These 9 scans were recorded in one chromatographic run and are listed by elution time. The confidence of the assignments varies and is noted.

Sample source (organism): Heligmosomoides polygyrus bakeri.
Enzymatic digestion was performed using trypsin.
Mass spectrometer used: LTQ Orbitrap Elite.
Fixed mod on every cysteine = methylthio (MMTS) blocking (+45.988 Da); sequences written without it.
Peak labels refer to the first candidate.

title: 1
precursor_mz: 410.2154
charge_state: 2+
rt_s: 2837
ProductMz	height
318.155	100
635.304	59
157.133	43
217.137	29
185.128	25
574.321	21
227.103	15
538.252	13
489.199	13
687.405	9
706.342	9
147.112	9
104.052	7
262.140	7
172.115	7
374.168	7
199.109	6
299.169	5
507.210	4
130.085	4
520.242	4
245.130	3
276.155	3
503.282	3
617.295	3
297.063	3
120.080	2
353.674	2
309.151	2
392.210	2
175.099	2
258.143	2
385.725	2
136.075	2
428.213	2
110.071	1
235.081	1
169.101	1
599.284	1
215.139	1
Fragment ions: immonium F = 120.08, y1-NH3 = 130.09, y1 = 147.11, a2 = 157.13, b2 = 185.13, internal PE-CO = 199.11, internal PE = 227.10, y2 = 262.14, y5-H2O++ = 309.15, y5++ = 318.16, y6++ = 353.67, internal PEF = 374.17, internal PEFD = 489.20, y4-H2O = 520.24, y4 = 538.25, y5-H2O = 617.30, y5 = 635.30, y6 = 706.34
Matches: {"LAPEFDK": "98%"}
Chemical formula: C38H58N8O12
Intensity explained: 75%
Bond coverage: 5 of 6
Protein: protein disulfide-isomerase (HPBE_LOCUS18372, A0A183G8Y5)
Protein's organism: Heligmosomoides polygyrus
Stretches of unproven order: E4-F5

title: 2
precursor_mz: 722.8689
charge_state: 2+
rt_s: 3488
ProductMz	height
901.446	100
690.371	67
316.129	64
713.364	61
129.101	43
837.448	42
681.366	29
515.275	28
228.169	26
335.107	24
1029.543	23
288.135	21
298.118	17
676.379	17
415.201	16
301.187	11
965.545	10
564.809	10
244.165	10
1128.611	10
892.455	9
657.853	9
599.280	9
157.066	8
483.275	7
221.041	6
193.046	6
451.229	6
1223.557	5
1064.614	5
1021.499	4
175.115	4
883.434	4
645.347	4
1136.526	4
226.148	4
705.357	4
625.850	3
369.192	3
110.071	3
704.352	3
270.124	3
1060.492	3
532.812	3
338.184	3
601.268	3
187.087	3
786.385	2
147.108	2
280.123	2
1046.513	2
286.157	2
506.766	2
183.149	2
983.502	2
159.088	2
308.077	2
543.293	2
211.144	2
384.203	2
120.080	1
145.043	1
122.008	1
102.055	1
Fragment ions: a1 = 102.06, y1-H2O = 129.10, internal VK = 228.17, y2 = 244.17, internal WV = 286.16, a2 = 288.14, b2-H2O = 298.12, y3 = 301.19, b2 = 316.13, b3 = 415.20, y8++ = 451.23, y9-CH4SO++ = 483.28, y9-NH3++ = 506.77, y9++ = 515.28, y10-CH4SO++ = 532.81, b4 = 543.29, y10++ = 564.81, internal PENM[+15.9949]L = 601.27, y11-CH4SO++ = 625.85, y11++ = 657.85, precursor-CH4SO++ = 690.37, precursor-H2O++ = 713.36, y7-H2O = 786.39, y8-CH4SO = 837.45, b7 = 883.43, y8 = 901.45, y9-CH4SO = 965.55, y9 = 1029.54, y10-CH4SO = 1064.61, y10 = 1128.61
Matches: {"EWVKPENM[+15.9949]LGPK with an M+1 precursor": "98%"}
Chemical formula: C65H102N16O19S
Intensity explained: 77%
Bond coverage: 7 of 11
Protein: fumarate hydratase (HPBE_LOCUS767, A0A183F3M4)
Protein's organism: Heligmosomoides polygyrus
Stretches of unproven order: P5-N7, M8-L9, P11-K12

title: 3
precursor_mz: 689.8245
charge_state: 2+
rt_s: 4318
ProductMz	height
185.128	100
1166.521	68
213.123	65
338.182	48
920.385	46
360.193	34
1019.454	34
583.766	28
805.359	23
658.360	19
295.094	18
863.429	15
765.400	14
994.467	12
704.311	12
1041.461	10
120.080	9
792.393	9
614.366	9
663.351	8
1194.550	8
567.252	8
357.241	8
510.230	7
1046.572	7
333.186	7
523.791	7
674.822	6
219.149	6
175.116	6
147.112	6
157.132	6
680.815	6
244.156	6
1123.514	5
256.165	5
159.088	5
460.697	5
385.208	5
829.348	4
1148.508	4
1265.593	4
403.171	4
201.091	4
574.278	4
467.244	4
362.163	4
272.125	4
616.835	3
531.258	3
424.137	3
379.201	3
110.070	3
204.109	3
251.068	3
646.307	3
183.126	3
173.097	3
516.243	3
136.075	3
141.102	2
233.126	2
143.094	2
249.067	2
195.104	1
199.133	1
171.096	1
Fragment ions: immonium H = 110.07, immonium F = 120.08, immonium Y = 136.08, a2 = 185.13, b2 = 213.12, y2 = 338.18, b3 = 360.19, y7++ = 460.70, y8++ = 510.23, y4 = 567.25, y9++ = 583.77, precursor-H2O++ = 680.82, y5 = 704.31, y6 = 805.36, y7 = 920.39, y8 = 1019.45, b9 = 1041.46, y9-H2O = 1148.51, y9 = 1166.52, y10 = 1265.59
Matches: {"[+26.0157]-SVFVDTHNDYR": "30%"}

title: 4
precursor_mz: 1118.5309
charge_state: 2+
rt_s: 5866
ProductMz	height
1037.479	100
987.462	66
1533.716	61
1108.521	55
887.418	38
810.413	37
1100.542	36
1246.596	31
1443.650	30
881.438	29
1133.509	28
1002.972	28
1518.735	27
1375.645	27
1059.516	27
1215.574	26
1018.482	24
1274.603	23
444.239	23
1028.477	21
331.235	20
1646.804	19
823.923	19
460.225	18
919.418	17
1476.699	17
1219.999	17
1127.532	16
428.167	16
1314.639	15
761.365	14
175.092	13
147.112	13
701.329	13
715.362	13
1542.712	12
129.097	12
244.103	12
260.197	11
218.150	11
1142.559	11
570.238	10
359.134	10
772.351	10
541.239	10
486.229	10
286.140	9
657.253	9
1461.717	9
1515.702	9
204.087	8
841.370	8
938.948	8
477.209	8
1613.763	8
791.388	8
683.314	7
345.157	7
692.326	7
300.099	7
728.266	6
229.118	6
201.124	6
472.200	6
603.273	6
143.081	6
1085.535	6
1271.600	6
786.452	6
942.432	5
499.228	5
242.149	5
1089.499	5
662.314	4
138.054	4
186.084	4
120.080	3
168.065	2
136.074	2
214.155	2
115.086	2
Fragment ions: immonium F = 120.08, y1 = 147.11, a2 = 201.12, b2 = 229.12, internal IGA = 242.15, y2 = 260.20, b3 = 286.14, y3 = 331.24, b5 = 472.20, y7 = 761.37, b8 = 772.35, y15++ = 823.92, y16++ = 881.44, b9 = 919.42, y17++ = 938.95, y9 = 987.46, y19++ = 1002.97, b10 = 1018.48, y20++ = 1059.52, y10 = 1100.54, precursor-NH3++ = 1108.52, b11 = 1133.51, y11 = 1215.57, b12 = 1246.60, y12 = 1314.64, y13 = 1461.72, y14 = 1518.74, y15 = 1646.80
Matches: {"DIGADDKGFVDLPEGDEEALK with an M+3 precursor": "99%"}
Chemical formula: C96H149N23O38
Intensity explained: 44%
Bond coverage: 16 of 20
Protein: Cathepsin L-like (HPBE_LOCUS21889, A0A183GH66)
Protein's organism: Heligmosomoides polygyrus
Stretches of unproven order: P13-E14, G15-E18

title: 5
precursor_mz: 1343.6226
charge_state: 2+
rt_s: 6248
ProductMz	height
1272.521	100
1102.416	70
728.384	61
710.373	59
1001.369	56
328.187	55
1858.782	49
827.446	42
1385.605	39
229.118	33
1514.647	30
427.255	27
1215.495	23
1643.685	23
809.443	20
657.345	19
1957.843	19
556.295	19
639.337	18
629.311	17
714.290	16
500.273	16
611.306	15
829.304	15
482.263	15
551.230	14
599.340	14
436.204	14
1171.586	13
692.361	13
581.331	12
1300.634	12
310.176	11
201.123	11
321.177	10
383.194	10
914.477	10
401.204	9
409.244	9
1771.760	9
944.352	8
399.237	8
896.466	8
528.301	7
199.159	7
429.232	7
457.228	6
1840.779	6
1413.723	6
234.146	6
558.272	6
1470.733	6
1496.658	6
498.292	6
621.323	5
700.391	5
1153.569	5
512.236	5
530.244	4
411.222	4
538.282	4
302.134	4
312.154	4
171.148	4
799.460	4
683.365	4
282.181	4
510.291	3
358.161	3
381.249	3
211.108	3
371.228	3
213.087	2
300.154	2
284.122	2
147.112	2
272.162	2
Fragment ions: y1 = 147.11, a2 = 201.12, b2-H2O = 211.11, b2 = 229.12, y2 = 234.15, internal TAV = 272.16, internal ETA-H2O = 284.12, internal ELG = 300.15, internal ETA = 302.13, b3-H2O = 310.18, y3 = 321.18, b3 = 328.19, internal VETA = 401.20, b4-H2O = 409.24, b4 = 427.26, internal VVET = 429.23, y4 = 436.20, a5 = 528.30, b5-H2O = 538.28, y5 = 551.23, b5 = 556.30, b6-H2O = 639.34, b6 = 657.35, a7 = 700.39, b7-H2O = 710.37, y6 = 714.29, b7 = 728.38, a8 = 799.46, b8-H2O = 809.44, b8 = 827.45, b9-H2O = 896.47, b9 = 914.48, y8 = 944.35, y9 = 1001.37, y10 = 1102.42, b11-H2O = 1153.57, b11 = 1171.59, y11 = 1215.50, y12 = 1272.52, b12 = 1300.63, y13 = 1385.61, b13 = 1413.72, b14 = 1470.73, y14-H2O = 1496.66, y14 = 1514.65, y15 = 1643.69, y16 = 1771.76, y17-H2O = 1840.78, y17 = 1858.78, y18 = 1957.84
Matches: {"EVVVETAVSQEELGLTGDDYDDSSK with an M+1 precursor": "99%"}
Chemical formula: C112H177N27O49
Intensity explained: 83%
Bond coverage: 22 of 24
Protein: ADF-H domain-containing protein (HPBE_LOCUS12570, A0A3P8A8R3)
Protein's organism: Heligmosomoides polygyrus
Stretches of unproven order: E1-V2

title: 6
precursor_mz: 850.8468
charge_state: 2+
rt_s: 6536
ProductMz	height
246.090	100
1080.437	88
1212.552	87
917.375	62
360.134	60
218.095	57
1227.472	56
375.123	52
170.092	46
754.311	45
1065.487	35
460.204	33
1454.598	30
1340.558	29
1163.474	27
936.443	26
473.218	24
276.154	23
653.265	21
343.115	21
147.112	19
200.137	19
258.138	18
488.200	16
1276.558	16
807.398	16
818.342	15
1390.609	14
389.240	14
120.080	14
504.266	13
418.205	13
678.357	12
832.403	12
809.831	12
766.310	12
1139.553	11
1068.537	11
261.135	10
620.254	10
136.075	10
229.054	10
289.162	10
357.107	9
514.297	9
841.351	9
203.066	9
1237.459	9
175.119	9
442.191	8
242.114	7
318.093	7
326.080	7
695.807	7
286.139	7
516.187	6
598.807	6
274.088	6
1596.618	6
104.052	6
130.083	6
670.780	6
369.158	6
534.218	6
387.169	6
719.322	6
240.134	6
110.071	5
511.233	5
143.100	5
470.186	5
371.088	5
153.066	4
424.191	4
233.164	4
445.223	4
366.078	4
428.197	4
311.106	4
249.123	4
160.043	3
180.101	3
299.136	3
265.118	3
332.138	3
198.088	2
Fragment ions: immonium M = 104.05, immonium Y = 136.08, y1 = 147.11, a2 = 218.10, b2 = 246.09, internal YT = 265.12, y2 = 276.15, internal M[+15.9949]Y = 311.11, a3 = 332.14, b3 = 360.13, internal TCD = 366.08, y3 = 389.24, internal LM[+15.9949]Y = 424.19, a4 = 445.22, b4 = 473.22, y4 = 504.27, b5 = 620.25, y5 = 653.27, y10++ = 670.78, b6-CH4SO = 719.32, y6 = 754.31, precursor-CH4SO++ = 818.34, y7 = 917.38, y8 = 1080.44, y9-CH4SO = 1163.47, y9 = 1227.47, y10-CH4SO = 1276.56, y10 = 1340.56, y11-CH4SO = 1390.61, y11 = 1454.60
Matches: {"NMNLM[+15.9949]YYTCDIEK with an M+1 precursor": "99%"}
Chemical formula: C71H110N16O24S4
Intensity explained: 53%
Bond coverage: 11 of 12
Protein: Venom allergen/ancylostoma secreted protein-like 7 isoform 1 (G4XWX4)
Protein's organism: Heligmosomoides polygyrus
Stretches of unproven order: N1-M2

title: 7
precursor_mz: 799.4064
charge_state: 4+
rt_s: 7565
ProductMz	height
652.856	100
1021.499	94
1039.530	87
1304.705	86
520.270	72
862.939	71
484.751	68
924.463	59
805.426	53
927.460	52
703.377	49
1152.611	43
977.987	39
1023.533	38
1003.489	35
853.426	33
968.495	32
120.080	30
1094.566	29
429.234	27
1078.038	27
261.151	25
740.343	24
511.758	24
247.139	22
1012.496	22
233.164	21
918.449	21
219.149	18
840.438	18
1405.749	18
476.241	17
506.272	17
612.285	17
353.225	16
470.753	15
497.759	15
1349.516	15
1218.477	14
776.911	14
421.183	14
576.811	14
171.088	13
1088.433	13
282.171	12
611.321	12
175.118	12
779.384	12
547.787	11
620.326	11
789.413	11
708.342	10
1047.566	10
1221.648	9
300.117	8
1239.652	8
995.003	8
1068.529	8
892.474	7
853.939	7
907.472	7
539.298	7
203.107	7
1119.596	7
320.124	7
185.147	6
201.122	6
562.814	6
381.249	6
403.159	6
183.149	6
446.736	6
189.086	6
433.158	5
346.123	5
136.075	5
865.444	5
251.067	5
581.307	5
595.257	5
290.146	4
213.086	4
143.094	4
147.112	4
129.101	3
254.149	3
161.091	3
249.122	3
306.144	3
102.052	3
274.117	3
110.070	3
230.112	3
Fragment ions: immonium H = 110.07, immonium F = 120.08, internal ST-CO = 161.09, y1 = 175.12, internal ST = 189.09, internal LS = 201.12, a2 = 233.16, internal FT = 249.12, y2 = 290.15, internal GFT = 306.14, internal DGF = 320.12, internal TED = 346.12, internal PLAV = 381.25, internal STED = 433.16, b9-NH3++ = 476.24, b9++ = 484.75, b10-NH3++ = 511.76, b10++ = 520.27, y10++ = 547.79, b11++ = 576.81, y5-NH3 = 595.26, b12-H2O++ = 611.32, y5 = 612.29, b12++ = 620.33, y12++ = 652.86, y13++ = 703.38, y6 = 740.34, y14++ = 776.91, y15++ = 805.43, b8 = 840.44, y7 = 853.43, y16-H2O++ = 853.94, y16++ = 862.94, y17-H2O++ = 918.45, y8 = 924.46, y17++ = 927.46, b9 = 968.50, y18++ = 977.99, y19-H2O++ = 1012.50, y19++ = 1021.50, y9 = 1023.53, b10 = 1039.53, y20++ = 1078.04, y10 = 1094.57, b11 = 1152.61, b12 = 1239.65, y12 = 1304.71, y13 = 1405.75
Matches: {"FLLSHGANQALSTEDGFTPLAVALQQGHDR with an M+1 precursor": "99%"}
Chemical formula: C140H217N41O45
Intensity explained: 75%
Bond coverage: 19 of 29
Protein: ANK_REP_REGION domain-containing protein (HPBE_LOCUS4179, A0A183FD92)
Protein's organism: Heligmosomoides polygyrus
Stretches of unproven order: F1-N8, P19-L20, Q26-H28

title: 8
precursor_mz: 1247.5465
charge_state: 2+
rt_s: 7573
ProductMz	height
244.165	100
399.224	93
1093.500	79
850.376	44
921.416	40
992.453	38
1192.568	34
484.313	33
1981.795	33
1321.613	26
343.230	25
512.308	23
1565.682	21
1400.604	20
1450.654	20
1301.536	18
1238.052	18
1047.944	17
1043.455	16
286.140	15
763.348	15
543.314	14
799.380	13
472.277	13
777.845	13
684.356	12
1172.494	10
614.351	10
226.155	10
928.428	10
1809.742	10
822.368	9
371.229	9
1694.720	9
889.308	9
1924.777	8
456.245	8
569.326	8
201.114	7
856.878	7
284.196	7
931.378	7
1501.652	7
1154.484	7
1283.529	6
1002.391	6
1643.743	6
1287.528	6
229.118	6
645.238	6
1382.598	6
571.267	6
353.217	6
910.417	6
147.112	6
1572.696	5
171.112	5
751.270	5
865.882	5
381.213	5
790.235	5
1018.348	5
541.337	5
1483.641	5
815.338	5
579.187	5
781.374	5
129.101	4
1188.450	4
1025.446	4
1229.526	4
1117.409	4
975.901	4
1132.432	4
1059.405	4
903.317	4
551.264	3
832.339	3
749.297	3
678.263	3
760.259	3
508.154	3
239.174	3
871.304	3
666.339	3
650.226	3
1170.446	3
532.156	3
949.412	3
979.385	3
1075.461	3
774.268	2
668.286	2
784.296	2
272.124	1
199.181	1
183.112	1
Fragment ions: y1-H2O = 129.10, y1 = 147.11, b2 = 171.11, y2-H2O = 226.16, internal LD = 229.12, y2 = 244.17, internal AAE = 272.12, b3 = 284.20, internal GLD = 286.14, y3 = 343.23, a4 = 371.23, b4-H2O = 381.21, b4 = 399.22, y4 = 472.28, a5 = 484.31, b5 = 512.31, a6 = 541.34, y5 = 543.31, b6 = 569.33, y6 = 614.35, b7-H2O = 666.34, b7 = 684.36, y7 = 763.35, b8-H2O = 781.37, b8 = 799.38, y8 = 850.38, b9-H2O = 910.42, y9 = 921.42, b9 = 928.43, y10 = 992.45, b10-H2O = 1025.45, b10 = 1043.46, y20++ = 1047.94, y11 = 1093.50, b11-H2O = 1154.48, b11 = 1172.49, y12 = 1192.57, precursor-H2O++ = 1238.05, b12-H2O = 1283.53, b12 = 1301.54, y13 = 1321.61, b13-H2O = 1382.60, b13 = 1400.60, y14 = 1450.65, b14-H2O = 1483.64, b14 = 1501.65, y15 = 1565.68, b15 = 1572.70, y16 = 1694.72, y17 = 1809.74, y18 = 1924.78, y19 = 1981.80
Matches: {"LGLDIGDDEDEEVTAASCAAEVPK with an M+1 precursor": "90%"}
Chemical formula: C102H165N25O43S2
Intensity explained: 82%
Bond coverage: 22 of 23
Protein: Heat shock protein 90 (HPBE_LOCUS7885, A0A183FL08)
Protein's organism: Heligmosomoides polygyrus
Stretches of unproven order: L1-G2

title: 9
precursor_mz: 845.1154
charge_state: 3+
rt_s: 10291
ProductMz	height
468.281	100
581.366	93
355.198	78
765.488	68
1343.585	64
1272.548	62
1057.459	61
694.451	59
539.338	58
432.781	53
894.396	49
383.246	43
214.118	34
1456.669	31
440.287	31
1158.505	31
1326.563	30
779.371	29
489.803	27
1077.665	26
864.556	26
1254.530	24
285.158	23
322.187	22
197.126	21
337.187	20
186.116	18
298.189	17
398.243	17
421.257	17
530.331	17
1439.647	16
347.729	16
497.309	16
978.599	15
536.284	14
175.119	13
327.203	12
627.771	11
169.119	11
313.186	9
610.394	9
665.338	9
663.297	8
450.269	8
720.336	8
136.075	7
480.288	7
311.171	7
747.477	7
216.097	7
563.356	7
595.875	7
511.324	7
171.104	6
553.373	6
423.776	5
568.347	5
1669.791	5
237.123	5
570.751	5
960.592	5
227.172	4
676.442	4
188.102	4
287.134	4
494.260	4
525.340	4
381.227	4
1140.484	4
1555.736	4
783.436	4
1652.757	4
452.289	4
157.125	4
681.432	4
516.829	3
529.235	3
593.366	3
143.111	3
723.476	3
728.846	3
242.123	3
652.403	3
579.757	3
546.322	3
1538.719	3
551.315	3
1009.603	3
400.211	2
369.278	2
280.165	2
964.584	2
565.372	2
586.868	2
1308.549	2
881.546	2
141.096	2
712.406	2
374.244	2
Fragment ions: immonium Y = 136.08, y1 = 175.12, internal NT-CO = 188.10, b2 = 197.13, internal VN = 214.12, internal NT = 216.10, b3-H2O = 280.17, internal AVN = 285.16, internal ANT = 287.13, internal VNV = 313.19, y2 = 322.19, a4 = 327.20, b4-H2O = 337.19, b4 = 355.20, internal LAVN = 398.24, y3 = 421.26, a5 = 440.29, b5-H2O = 450.27, b5 = 468.28, y8++ = 529.24, y4 = 536.28, a6 = 553.37, b6-H2O = 563.36, y9-H2O++ = 570.75, y9++ = 579.76, b6 = 581.37, y10-H2O++ = 627.77, y11-H2O++ = 663.30, b7-H2O = 676.44, b7 = 694.45, y12++ = 728.85, b8-H2O = 747.48, b8 = 765.49, y6 = 779.37, b9 = 864.56, y7 = 894.40, b10-H2O = 960.59, b10 = 978.60, y8 = 1057.46, b11 = 1077.67, y9 = 1158.51, y10-H2O = 1254.53, y10 = 1272.55, y11-NH3 = 1326.56, y11 = 1343.59, y12-NH3 = 1439.65, y12 = 1456.67, y13-NH3 = 1538.72, y13 = 1555.74, y14-NH3 = 1652.76, y14 = 1669.79
Matches: {"[+26.0157]-LGTGLLLAVNVLANTYDNEDVFR": "65%"}